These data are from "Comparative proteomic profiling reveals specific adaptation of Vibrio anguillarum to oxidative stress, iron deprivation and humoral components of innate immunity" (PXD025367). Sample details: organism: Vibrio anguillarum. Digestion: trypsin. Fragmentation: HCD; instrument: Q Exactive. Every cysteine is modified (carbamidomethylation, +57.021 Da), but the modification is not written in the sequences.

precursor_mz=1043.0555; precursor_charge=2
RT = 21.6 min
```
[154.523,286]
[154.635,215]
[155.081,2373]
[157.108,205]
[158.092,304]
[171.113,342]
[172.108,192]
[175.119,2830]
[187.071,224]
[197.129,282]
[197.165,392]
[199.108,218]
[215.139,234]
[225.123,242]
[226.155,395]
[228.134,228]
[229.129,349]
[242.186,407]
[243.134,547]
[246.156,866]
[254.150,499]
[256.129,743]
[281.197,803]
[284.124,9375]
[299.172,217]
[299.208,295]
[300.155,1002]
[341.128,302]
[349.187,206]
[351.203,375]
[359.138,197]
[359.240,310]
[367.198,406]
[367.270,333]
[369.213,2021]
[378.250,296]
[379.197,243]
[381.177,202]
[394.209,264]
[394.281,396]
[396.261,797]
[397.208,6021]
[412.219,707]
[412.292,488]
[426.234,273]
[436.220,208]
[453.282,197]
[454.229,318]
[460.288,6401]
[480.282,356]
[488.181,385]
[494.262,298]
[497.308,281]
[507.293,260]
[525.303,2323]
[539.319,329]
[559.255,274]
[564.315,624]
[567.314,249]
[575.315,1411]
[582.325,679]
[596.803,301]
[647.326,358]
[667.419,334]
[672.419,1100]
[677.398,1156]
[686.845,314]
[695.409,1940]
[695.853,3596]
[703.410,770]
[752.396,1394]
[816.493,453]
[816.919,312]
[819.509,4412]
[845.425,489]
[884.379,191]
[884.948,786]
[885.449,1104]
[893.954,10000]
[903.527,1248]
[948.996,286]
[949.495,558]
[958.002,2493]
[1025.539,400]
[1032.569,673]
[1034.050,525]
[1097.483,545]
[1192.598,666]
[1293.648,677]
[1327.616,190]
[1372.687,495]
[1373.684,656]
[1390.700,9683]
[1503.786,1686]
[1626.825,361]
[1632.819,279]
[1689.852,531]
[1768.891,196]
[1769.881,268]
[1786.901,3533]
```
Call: GLKPGELPTCESLKDTIAR
Confidence in the match: secure
Not ruled out: nothing close
PTMs: only the fixed ones
Precursor mass error: +1.4 ppm
Intensity explained: 82%
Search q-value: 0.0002
Precursor neutral mass: 2084.096 Da
Matched peaks: 155.081 = int PG, 157.108 = y1-H2O, 158.092 = y1-NH3, 171.113 = b2, 175.119 = y1, 187.071 = int GE, 197.129 = int TI-H2O, 199.108 = int PT, 215.139 = int TI, 225.123 = int EL-H2O, 226.155 = int KP, 229.129 = y2-NH3, 242.186 = int LK, 243.134 = int EL, 246.156 = y2, 281.197 = b3-H2O, 284.124 = int PGE, 299.208 = b3, 300.155 = int GEL, 341.128 = int PTC-H2O, 359.138 = int PTC, 359.240 = y3, 378.250 = b4-H2O, 396.261 = b4, 397.208 = int PGEL, 412.219 = int KPGE, 453.282 = b5, 460.288 = y4, 488.181 = int PTCE, 494.262 = int PGELP, 564.315 = b6-H2O, 575.315 = y5, 582.325 = b6, 596.803 = y10^2, 647.326 = y11^2, 667.419 = a7, 677.398 = b7-H2O, 686.845 = y12-H2O^2, 695.409 = b7, 695.853 = y12^2, 703.410 = y6, 752.396 = y13^2, 816.493 = y7, 816.919 = y14^2, 845.425 = y15^2, 884.948 = y16-H2O^2, 885.449 = y16-H2O^2 M+1, 893.954 = y16^2, 903.527 = y8, 948.996 = y17-H2O^2, 949.495 = y17-NH3^2, 958.002 = y17^2, 1032.569 = y9, 1034.050 = prec-H2O^2, 1192.598 = y10, 1293.648 = y11, 1372.687 = y12-H2O, 1373.684 = y12-NH3, 1390.700 = y12, 1503.786 = y13, 1632.819 = y14, 1689.852 = y15, 1768.891 = y16-H2O, 1769.881 = y16-NH3, 1786.901 = y16